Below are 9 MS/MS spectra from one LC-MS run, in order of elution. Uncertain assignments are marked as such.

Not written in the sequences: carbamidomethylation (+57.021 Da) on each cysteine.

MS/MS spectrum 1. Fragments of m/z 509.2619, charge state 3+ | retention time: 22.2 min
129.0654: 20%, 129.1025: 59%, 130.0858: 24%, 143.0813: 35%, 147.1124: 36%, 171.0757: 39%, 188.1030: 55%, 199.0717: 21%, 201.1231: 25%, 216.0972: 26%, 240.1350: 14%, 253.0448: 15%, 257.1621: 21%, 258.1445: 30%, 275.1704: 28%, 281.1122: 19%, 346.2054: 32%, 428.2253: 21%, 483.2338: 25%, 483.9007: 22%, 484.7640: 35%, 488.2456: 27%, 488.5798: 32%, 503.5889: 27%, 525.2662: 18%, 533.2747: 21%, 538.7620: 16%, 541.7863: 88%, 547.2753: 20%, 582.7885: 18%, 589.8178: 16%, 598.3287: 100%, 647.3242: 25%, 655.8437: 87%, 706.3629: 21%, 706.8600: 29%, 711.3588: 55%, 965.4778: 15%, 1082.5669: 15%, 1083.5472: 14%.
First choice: NTDLNLERSHAQK - 0.99
Annotation: y10++ = 598.3287 | y9++ = 541.7863 | y11++ = 655.8437 | y1-H2O = 129.1025 | a2 = 188.1030 | y1 = 147.1124 | y8++ = 484.7640 | y3 = 346.2054 | y2-NH3 = 258.1445 | y12++ M+1 = 706.8600 | y2 = 275.1704 | prec-NH3+++ = 503.5889 | b2 = 216.0972 | y11-NH3++ = 647.3242 | y1-NH3 = 130.0858 | y12++ = 706.3629 | y9-NH3++ = 533.2747 | b2-NH3 = 199.0717 | y2-H2O = 257.1621 | y7++ = 428.2253 | y10-NH3++ = 589.8178 | y9 = 1082.5669

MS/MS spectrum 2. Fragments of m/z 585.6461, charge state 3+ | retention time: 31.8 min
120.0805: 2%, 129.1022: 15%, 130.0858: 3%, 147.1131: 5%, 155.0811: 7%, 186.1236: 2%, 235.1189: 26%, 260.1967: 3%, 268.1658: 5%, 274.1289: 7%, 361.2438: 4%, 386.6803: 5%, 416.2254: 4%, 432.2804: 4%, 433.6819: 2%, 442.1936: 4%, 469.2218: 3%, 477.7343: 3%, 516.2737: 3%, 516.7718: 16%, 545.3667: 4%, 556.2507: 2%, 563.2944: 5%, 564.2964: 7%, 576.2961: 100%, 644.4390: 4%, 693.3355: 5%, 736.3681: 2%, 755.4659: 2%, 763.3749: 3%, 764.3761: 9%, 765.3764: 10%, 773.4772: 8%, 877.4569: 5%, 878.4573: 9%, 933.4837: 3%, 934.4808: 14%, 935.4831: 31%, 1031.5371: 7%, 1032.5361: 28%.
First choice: GKGTHCNQVEVIATLK - 0.90
Annotation: y1-H2O = 129.1022 | y7 = 773.4772 | y1 = 147.1131 | y4 = 432.2804 | b8++ = 442.1936 | y6 = 644.4390 | y5 = 545.3667 | y3 = 361.2438 | y1-NH3 = 130.0858 | y2 = 260.1967 | b2 = 186.1236 | b10++ = 556.2507 | y7-H2O = 755.4659 | b8-NH3++ = 433.6819

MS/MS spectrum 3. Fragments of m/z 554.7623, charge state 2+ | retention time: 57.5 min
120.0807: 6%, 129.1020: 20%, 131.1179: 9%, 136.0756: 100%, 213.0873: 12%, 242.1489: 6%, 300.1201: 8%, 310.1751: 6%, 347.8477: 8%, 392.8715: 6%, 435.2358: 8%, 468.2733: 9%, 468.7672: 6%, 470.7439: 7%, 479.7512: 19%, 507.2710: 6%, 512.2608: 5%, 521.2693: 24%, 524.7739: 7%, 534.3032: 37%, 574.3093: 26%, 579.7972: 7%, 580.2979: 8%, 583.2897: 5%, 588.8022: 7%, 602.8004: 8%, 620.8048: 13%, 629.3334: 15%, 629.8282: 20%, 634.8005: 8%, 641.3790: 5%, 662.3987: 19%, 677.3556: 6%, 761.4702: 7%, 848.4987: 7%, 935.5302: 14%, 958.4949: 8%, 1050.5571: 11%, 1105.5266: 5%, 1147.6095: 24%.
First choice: YNTFCIYK - 0.40
Annotation: imm(Y) = 136.0756 | y1-H2O = 129.1020 | imm(F) = 120.0807 | y2 = 310.1751 | y4 = 583.2897

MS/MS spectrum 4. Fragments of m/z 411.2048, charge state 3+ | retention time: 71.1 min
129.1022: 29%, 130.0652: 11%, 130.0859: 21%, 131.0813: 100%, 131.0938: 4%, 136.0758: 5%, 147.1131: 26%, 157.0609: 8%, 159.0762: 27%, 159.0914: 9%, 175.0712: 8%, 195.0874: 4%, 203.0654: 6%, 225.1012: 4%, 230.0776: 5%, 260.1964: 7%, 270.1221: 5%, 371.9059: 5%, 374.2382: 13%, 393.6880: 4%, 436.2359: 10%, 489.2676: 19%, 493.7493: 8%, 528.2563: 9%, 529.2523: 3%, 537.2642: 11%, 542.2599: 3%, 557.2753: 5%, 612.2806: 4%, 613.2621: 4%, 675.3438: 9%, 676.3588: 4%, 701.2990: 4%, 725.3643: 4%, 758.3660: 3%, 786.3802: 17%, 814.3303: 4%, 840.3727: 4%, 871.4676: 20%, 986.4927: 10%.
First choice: SASDLT(-h2o)WDNLK - 0.85
Annotation: a2 = 131.0813 | y1-H2O = 129.1022 | b2 = 159.0762 | y1 = 147.1131 | y1-NH3 = 130.0859 | y7 = 871.4676 | y4 = 489.2676 | y3 = 374.2382 | y9++ = 537.2642 | y7++ = 436.2359 | y8 = 986.4927 | imm(W) = 159.0914 | y9-H2O++ = 528.2563 | y5 = 675.3438 | y8++ = 493.7493 | internal SD-CO = 175.0712 | y2 = 260.1964 | internal SD = 203.0654 | internal T(-h2o)W = 270.1221 | internal DN = 230.0776

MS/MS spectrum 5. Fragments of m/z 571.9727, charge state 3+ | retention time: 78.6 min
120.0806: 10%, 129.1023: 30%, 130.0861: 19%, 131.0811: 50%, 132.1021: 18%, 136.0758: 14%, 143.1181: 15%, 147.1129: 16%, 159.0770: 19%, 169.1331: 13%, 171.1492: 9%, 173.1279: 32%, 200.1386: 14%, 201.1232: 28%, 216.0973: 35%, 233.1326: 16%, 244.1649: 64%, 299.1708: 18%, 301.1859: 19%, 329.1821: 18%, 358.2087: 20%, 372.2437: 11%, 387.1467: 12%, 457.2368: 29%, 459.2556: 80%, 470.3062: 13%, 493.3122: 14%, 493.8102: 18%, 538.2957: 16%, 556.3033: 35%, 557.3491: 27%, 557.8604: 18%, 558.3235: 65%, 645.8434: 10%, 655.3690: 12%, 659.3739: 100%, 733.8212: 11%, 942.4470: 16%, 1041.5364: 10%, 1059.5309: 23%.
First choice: SAGIQVVGDDLTVTNPK - 0.99
Annotation: y6 = 659.3739 | y4 = 459.2556 | y5 = 558.3235 | y2 = 244.1649 | a2 = 131.0811 | b3 = 216.0973 | b6 = 556.3033 | internal TV-CO = 173.1279 | y1-H2O = 129.1023 | b5 = 457.2368 | internal TV = 201.1232 | y10 = 1059.5309 | y3 = 358.2087 | b2 = 159.0770 | a4 = 301.1859 | y1-NH3 = 130.0861 | b4 = 329.1821 | internal GIQ = 299.1708 | y1 = 147.1129 | b10 = 942.4470 | b6-H2O = 538.2957 | b7 = 655.3690

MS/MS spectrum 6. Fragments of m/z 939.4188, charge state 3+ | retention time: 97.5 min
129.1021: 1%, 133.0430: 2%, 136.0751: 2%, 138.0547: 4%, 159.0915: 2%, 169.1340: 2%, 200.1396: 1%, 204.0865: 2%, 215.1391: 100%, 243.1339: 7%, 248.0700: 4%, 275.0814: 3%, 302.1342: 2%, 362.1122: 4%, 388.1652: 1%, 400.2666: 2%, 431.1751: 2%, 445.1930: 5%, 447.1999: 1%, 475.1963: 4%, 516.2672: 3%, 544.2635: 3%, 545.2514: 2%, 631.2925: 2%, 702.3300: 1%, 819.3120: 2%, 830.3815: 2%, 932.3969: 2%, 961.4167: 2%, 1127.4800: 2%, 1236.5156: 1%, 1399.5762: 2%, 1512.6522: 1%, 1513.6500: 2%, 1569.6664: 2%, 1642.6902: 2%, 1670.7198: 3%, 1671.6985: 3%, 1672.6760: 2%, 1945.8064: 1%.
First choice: LESDVSAQMEYCRTPCTVSCNIPV - 0.90
Annotation: y2 = 215.1391 | b2 = 243.1339 | b4 = 445.1930 | internal SC = 248.0700 | internal SCNI = 475.1963 | internal SCN = 362.1122 | b14 = 1670.7198 | b5 = 544.2635 | internal CN = 275.0814 | a5 = 516.2672 | b8 = 830.3815 | internal SDV = 302.1342 | imm(Y) = 136.0751 | b13 = 1569.6664 | internal ESDV = 431.1751 | b6 = 631.2925 | imm(C(cam)) = 133.0430 | internal CNI = 388.1652 | b11-NH3 = 1236.5156 | b7 = 702.3300

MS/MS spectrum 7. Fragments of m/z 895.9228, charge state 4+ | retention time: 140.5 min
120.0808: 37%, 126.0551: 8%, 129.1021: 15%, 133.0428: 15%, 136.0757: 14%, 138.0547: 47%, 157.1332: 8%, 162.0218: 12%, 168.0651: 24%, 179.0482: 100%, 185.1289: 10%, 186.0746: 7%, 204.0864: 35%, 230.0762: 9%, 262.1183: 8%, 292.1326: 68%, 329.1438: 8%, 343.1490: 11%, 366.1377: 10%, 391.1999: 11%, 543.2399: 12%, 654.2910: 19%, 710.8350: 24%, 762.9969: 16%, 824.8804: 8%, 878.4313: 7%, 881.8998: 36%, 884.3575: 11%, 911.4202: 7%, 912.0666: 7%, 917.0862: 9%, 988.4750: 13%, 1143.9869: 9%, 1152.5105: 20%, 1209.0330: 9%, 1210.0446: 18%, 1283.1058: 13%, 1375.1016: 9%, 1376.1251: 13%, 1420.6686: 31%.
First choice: ALENDPDCRHVIPMNPNTNDLFNAVGDGIVLC - 0.90
Annotation: y1 = 179.0482 | y2 = 292.1326 | imm(F) = 120.0808 | b15++ = 881.8998 | b12 = 1420.6686 | b12++ = 710.8350 | b20++ = 1152.5105 | b11++ = 654.2910 | imm(C(cam)) = 133.0428 | b5 = 543.2399 | y3 = 391.1999 | b2 = 185.1289 | internal ND = 230.0762 | b20-NH3++ = 1143.9869 | b24+++ = 917.0862 | a2 = 157.1332 | b14++ = 824.8804 | internal VGDG = 329.1438 | internal FN = 262.1183

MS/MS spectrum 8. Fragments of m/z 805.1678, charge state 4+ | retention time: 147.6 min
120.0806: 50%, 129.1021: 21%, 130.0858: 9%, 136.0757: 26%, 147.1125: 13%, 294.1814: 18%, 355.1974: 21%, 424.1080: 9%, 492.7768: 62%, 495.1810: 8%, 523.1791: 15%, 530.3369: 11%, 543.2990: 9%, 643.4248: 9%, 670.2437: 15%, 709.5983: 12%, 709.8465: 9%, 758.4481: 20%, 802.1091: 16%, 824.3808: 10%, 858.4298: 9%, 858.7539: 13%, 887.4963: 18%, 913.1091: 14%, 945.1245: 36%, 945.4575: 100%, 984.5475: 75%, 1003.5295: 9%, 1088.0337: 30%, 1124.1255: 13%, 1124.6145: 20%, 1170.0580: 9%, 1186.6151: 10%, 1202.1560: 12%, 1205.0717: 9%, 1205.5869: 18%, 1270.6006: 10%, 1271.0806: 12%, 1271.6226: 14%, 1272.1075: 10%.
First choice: GGVN(-nh3)DNFQGVLQNVRFVFGTTPEDILRNK - 0.20; GGVNDN(-nh3)FQGVLQNVRFVFGTTPEDILRNK - 0.20
The doubt is over which residue is modified.
Annotation for the leading candidate: y8 = 984.5475 | y8++ = 492.7768 | imm(F) = 120.0806 | y1-H2O = 129.1021 | y6 = 758.4481 | y7 = 887.4963 | b6-NH3 = 523.1791 | b7-NH3 = 670.2437 | y1 = 147.1125 | y19++ = 1124.1255 | y21++ = 1202.1560 | y4 = 530.3369 | y1-NH3 = 130.0858 | y9++ = 543.2990 | y17++ = 1003.5295 | y5 = 643.4248

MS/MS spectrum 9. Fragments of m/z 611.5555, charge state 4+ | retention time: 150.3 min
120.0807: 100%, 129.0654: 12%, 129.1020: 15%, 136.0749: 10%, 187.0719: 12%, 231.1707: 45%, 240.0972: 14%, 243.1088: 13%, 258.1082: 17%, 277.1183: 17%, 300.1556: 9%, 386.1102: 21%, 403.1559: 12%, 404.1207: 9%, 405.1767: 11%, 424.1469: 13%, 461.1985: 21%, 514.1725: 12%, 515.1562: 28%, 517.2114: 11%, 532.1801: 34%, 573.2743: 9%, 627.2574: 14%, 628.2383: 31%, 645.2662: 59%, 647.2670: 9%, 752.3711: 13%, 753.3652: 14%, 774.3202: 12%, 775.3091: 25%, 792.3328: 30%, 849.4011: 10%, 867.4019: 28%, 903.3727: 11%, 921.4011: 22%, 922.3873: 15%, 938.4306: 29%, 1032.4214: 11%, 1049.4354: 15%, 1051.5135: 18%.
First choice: QNCELFEQLGEYKFQNALLV - 0.90
Annotation: imm(F) = 120.0807 | b5 = 645.2662 | y2 = 231.1707 | b4 = 532.1801 | b5-NH3 = 628.2383 | b6 = 792.3328 | b4-NH3 = 515.1562 | b6-NH3 = 775.3091 | b3-NH3 = 386.1102 | internal EQ = 258.1082 | internal FE = 277.1183 | b8 = 1049.4354 | internal EQ-H2O = 240.0972 | b5-H2O = 627.2574 | b2 = 243.1088 | b6-H2O = 774.3202 | internal GE = 187.0719 | b4-H2O = 514.1725 | b7-H2O = 903.3727 | internal FEQ = 405.1767 | internal NCEL = 517.2114 | imm(Y) = 136.0749 | internal LGE = 300.1556 | internal NCE = 404.1207

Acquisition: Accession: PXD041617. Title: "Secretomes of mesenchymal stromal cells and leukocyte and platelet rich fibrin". The sample was prepared from Homo sapiens. Conditions of this sample: material: L-PRF conditioned medium; extract: conditioned medium, 3 kDa ultrafiltration. The peptides come from proteins digested with trypsin. Acquisition details: instrument LTQ Orbitrap Elite, fragmentation HCD.